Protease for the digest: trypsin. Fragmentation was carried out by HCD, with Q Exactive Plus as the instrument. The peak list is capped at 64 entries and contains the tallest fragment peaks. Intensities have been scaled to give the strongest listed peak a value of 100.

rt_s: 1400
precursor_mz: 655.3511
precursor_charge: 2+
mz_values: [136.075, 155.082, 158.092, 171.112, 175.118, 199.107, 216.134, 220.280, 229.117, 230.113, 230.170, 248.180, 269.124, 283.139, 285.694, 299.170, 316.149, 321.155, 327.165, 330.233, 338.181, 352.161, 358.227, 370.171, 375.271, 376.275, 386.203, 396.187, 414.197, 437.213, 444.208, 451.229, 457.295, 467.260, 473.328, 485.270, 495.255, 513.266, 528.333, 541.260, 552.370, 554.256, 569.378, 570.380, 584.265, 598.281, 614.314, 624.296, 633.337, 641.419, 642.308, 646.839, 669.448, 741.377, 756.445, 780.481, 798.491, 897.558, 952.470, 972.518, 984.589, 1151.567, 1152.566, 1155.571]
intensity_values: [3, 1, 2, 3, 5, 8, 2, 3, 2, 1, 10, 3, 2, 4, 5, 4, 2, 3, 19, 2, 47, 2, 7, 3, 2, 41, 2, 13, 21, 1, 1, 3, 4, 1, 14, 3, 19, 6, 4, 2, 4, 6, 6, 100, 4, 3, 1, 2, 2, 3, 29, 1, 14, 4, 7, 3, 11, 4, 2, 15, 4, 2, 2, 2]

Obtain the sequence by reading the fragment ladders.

A precursor at m/z 655.3511 with charge 2+ means a neutral mass of 1308.688 Da.

The y-ion series, read from the C-terminus, with a start of 19.018 (water plus a proton):
y1 175.118: +156.100 = R
y2 338.181: +163.063 = Y
y4 554.256: +216.075 = possibly D + T, or E + S (order not shown)
y? 952.470: +398.214 = a gap of unknown composition
Subtracting the last y ion from MH+: 357.22 = Q with the terminal +229.16

b series, read from the N-terminus, starting from a proton (1.007):
b1 358.227: +357.220 = Q with the terminal +229.16
b2 457.295: +99.068 = V
b3 528.333: +71.038 = A
b4 641.419: +113.086 = L/I
b5 756.445: +115.026 = D
b7 972.518: +216.073 = possibly D + T, or E + S (order not shown)
From the final b ion to the whole peptide (MH+ minus water): 319.17 = possibly R + Y (order not shown)

Sequence with mass gaps: [TMT6plex]-QVALD(216.073 Da)YR. L is written for L/I.

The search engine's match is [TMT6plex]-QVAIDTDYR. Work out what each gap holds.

216.073: TD, 216.075 by calculation
Calculated mass 1308.688 Da; observed 1308.688 Da.

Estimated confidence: 99%
What each peak is: y(1) = 175.118; y(2) = 338.181; y(4) = 554.256; y(8) = 952.470; b(1) = 358.227; b(2) = 457.295; b(3) = 528.333; b(4) = 641.419; b(5) = 756.445; b(7) = 972.518; y(1)-NH3 = 158.092; y(2)-NH3 = 321.155; a(1) = 330.233; parent-NH3++ = 646.839; imm(Y) = 136.075; tag ion = 230.170